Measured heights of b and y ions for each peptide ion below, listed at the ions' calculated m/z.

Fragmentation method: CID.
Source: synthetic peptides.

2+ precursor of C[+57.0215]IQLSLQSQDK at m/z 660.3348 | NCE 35
262.1397: 60 [y2]
274.1220: 300 [b2]
390.1983: 50 [y3]
402.1806: 410 [b3]
403.2061: 90 [y7++]
459.7482: 30 [y8++]
477.2303: 470 [y4]
515.2646: 400 [b4]
523.7775: 60 [y9++]
580.3195: 30 [y10++]
602.2966: 140 [b5]
605.2889: 330 [y5]
715.3807: 120 [b6]
718.3730: 320 [y6]
805.4050: 1000 [y7]
843.4393: 260 [b7]
918.4891: 510 [y8]
930.4713: 50 [b8]
1046.5476: 760 [y9]
1058.5299: 50 [b9]
1173.5569: 90 [b10]

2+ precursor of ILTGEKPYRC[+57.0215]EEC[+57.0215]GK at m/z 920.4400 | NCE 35
328.2231: 10 [b3]
364.1649: 120 [y3]
469.6946: 30 [y7++]
493.2075: 70 [y4]
514.2871: 60 [b5]
599.7526: 40 [y9++]
622.2501: 30 [y5]
642.3821: 50 [b6]
663.8001: 220 [y10++]
674.3399: 30 [b11++]
728.3214: 20 [y11++]
739.4349: 80 [b7]
756.8322: 150 [y12++]
782.2808: 90 [y6]
807.3560: 560 [y13++]
818.8765: 130 [b13++]
847.3873: 170 [b14++]
863.8980: 150 [y14++]
902.4982: 250 [b8]
938.3818: 80 [y7]
1058.5994: 70 [b9]
1101.4452: 40 [y8]
1198.4979: 1000 [y9]
1218.6300: 30 [b10]
1326.5929: 200 [y10]
1347.6726: 150 [b11]
1455.6355: 10 [y11]
1476.7151: 220 [b12]
1512.6570: 40 [y12]
1613.7047: 60 [y13]
1693.7672: 10 [b14]

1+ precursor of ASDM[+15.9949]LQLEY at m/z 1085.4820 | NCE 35
421.1388: 20 [b4]
424.2078: 10 [y3]
534.2228: 80 [b5]
552.2664: 40 [y4]
662.2814: 220 [b6]
665.3505: 20 [y5]
775.3655: 500 [b7]
812.3859: 20 [y6]
904.4081: 1000 [b8]
927.4128: 20 [y7]

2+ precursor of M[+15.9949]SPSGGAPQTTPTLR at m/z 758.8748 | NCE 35
235.0747: 10 [b2]
457.2587: 20 [y8++]
486.3035: 480 [y4]
533.2025: 20 [b6]
587.3511: 160 [y5]
604.2396: 140 [b7]
641.8411: 1000 [y13++]
685.3572: 20 [y14++]
688.3988: 70 [y6]
816.4574: 10 [y7]
829.3509: 30 [b9]
913.5101: 750 [y8]
930.3986: 40 [b10]
984.5472: 50 [y9]
1031.4463: 230 [b11]
1041.5687: 60 [y10]
1098.5902: 60 [y11]
1185.6222: 20 [y12]
1282.6750: 90 [y13]
1342.6307: 30 [b14]

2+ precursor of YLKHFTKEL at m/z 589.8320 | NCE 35
261.1445: 40 [y2]
277.1547: 90 [b2]
387.7109: 80 [y6++]
389.2395: 100 [y3]
395.7159: 20 [b6++]
405.2496: 60 [b3]
451.7584: 330 [y7++]
459.7634: 470 [b7++]
490.2871: 170 [y4]
508.3004: 110 [y8++]
524.2847: 1000 [b8++]
542.3085: 40 [b4]
637.3555: 200 [y5]
689.3770: 160 [b5]
774.4145: 680 [y6]
790.4246: 160 [b6]
902.5094: 320 [y7]
918.5196: 270 [b7]
1015.5935: 20 [y8]
1047.5621: 20 [b8]

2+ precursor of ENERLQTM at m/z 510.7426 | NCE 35
150.0583: 60 [y1]
244.0928: 10 [b2]
251.1060: 430 [y2]
373.1354: 10 [b3]
379.1646: 50 [y3]
385.6932: 20 [b6++]
436.2170: 200 [b7++]
446.2213: 30 [y7++]
492.2487: 1000 [y4]
529.2365: 20 [b4]
642.3206: 50 [b5]
648.3497: 30 [y5]
770.3792: 270 [b6]
777.3923: 40 [y6]
871.4268: 80 [b7]

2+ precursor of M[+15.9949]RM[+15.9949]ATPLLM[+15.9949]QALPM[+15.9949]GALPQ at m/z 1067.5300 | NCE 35
357.2133: 30 [y3]
522.2163: 10 [b4]
623.2640: 130 [b5]
703.3536: 30 [b12++]
720.3168: 20 [b6]
729.3600: 680 [y7]
751.8800: 10 [b13++]
825.3977: 30 [b14++]
833.4008: 70 [b7]
842.4440: 130 [y8]
853.9084: 20 [b15++]
889.4270: 240 [b16++]
913.4811: 90 [y9]
945.9691: 910 [b17++]
946.4849: 480 [b8]
994.0123: 130 [y18++]
994.4954: 190 [b18++]
1041.5398: 80 [y10]
1093.5203: 80 [b9]
1188.5752: 50 [y11]
1221.5789: 60 [b10]
1292.6160: 150 [b11]
1301.6592: 40 [y12]
1405.7001: 1000 [b12]
1414.7433: 10 [y13]
1511.7960: 160 [y14]
1612.8438: 20 [y15]
1649.7882: 20 [b14]
1777.8468: 80 [b16]
1890.9308: 250 [b17]

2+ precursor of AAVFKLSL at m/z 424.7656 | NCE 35
132.1019: 20 [y1]
143.0815: 180 [b2]
219.1339: 70 [y2]
242.1499: 220 [b3]
332.2180: 20 [y3]
353.7285: 1000 [y6++]
359.2183: 40 [b7++]
389.2183: 80 [b4]
460.3130: 120 [y4]
517.3133: 10 [b5]
607.3813: 820 [y5]
630.3973: 80 [b6]
706.4498: 830 [y6]
717.4294: 90 [b7]
777.4869: 30 [y7]

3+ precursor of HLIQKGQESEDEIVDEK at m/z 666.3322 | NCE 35
251.1503: 210 [b2]
276.1554: 140 [y2]
364.2343: 40 [b3]
366.6924: 20 [y6++]
391.1823: 80 [y3]
403.2376: 20 [b7++]
467.7589: 30 [b8++]
490.2508: 70 [y4]
492.2929: 90 [b4]
511.2749: 30 [b9++]
575.7962: 40 [b10++]
603.3348: 80 [y5]
620.3879: 50 [b5]
633.3097: 160 [b11++]
660.7937: 90 [y11++]
689.3044: 40 [y12++]
697.8309: 110 [b12++]
732.3774: 110 [y6]
753.3519: 110 [y13++]
754.3730: 120 [b13++]
803.9072: 90 [b14++]
805.4679: 60 [b7]
817.3812: 60 [y14++]
847.4044: 110 [y7]
861.4207: 570 [b15++]
873.9232: 1000 [y15++]
925.9420: 60 [b16++]
930.4653: 420 [y16++]
934.5105: 60 [b8]
976.4470: 50 [y8]
1063.4790: 120 [y9]
1192.5216: 40 [y10]
1377.6016: 40 [y12]